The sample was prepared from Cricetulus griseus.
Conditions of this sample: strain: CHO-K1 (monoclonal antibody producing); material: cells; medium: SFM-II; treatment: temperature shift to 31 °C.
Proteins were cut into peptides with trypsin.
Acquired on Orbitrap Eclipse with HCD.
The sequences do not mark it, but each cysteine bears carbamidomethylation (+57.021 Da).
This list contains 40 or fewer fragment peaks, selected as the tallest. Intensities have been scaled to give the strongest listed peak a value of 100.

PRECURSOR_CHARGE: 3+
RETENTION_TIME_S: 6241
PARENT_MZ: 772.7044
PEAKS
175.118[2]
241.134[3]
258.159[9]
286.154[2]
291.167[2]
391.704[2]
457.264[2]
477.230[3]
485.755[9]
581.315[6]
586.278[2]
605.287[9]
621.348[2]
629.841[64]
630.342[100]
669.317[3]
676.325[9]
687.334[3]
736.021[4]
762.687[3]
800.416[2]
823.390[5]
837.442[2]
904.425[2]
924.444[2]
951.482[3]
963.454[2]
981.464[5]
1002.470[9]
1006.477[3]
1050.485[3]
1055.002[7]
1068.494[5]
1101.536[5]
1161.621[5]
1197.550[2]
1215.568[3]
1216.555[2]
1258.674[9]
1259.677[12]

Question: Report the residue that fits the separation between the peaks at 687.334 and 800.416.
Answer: Subtraction gives 113.082, which matches the residue mass of leucine or isoleucine (L/I) (113.084).

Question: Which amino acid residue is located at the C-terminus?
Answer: K (lysine).

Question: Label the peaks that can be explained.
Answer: 291.167: y3, 477.230: y5, 605.287: y7, 676.325: y8, 823.390: y9, 924.444: y10, 981.464: y11, 1068.494: y12, 1215.568: y13, 586.278: b7, 687.334: b8, 800.416: b9, 1002.470: b11, 1101.536: b12, 963.454: y11-H2O, 1050.485: y12-H2O, 1197.550: y13-H2O, 669.317: b8-H2O

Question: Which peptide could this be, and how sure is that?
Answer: PGASTATTISDVFSGTFAGAGESGK
Probability: 99%

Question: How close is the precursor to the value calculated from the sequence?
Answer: The calculated value is m/z 772.7045, and the resulting error is -0.2 ppm.

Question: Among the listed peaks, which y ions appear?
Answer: y3, y5, y7, y8, y9, y10, y11, y12 and y13.

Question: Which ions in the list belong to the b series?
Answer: b7, b8, b9, b11 and b12.